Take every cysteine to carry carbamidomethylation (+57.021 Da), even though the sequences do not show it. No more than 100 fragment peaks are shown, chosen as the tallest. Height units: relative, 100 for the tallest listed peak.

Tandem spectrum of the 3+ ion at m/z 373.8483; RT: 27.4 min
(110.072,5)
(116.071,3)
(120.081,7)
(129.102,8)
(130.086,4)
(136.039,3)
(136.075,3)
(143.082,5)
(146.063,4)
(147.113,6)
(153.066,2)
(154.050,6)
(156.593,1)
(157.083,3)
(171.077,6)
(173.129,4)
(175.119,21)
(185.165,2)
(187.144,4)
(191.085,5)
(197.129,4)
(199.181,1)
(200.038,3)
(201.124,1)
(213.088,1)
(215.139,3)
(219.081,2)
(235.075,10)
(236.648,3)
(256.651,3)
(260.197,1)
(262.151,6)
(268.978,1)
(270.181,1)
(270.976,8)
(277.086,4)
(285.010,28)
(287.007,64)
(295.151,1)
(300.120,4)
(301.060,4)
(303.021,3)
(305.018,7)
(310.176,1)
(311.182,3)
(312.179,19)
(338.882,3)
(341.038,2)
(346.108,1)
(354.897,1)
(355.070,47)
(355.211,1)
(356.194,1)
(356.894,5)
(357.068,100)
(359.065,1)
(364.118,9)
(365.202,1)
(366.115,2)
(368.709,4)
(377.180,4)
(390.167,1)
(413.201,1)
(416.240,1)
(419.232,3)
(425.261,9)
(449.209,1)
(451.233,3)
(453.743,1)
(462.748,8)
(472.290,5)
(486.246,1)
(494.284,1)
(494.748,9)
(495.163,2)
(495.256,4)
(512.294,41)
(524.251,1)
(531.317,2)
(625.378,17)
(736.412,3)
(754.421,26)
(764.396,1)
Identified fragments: imm H at 110.07 | y2++ at 156.59 | y1 at 175.12 | a2 at 191.09 | b2 at 219.08 | y4++ at 256.65 | y2-NH3 at 295.15 | y2 at 312.18 | int SM[Oxidation]E-H2O at 346.11 | int SM[Oxidation]E at 364.12 | b3 at 366.12 | y6-H2O++ at 368.71 | int M[Oxidation]EI at 390.17 | y7-CH4SO++ at 419.23 | y3 at 425.26 | y7++ at 451.23 | y8-CH4SO++ at 462.75 | y4-H2O at 494.28 | y8++ at 494.75 | b4 at 495.16 | y4 at 512.29 | y5 at 625.38 | y6-H2O at 736.41 | y6 at 754.42
Assignment: MSM[Oxidation]EISIHR
Estimated confidence: 98%
Modified residues: oxidation on M3
Calculated mass: 1118.5213 Da
Mass error: +1.6 ppm
Backbone bonds with an ion: 8 of 8
Source protein: Serine/threonine-protein kinase PLK1 (PLK1, P53350)
Residues: 98-106

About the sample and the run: The sample was sourced from Homo sapiens. The digest was prepared with trypsin. Fragmentation | HCD.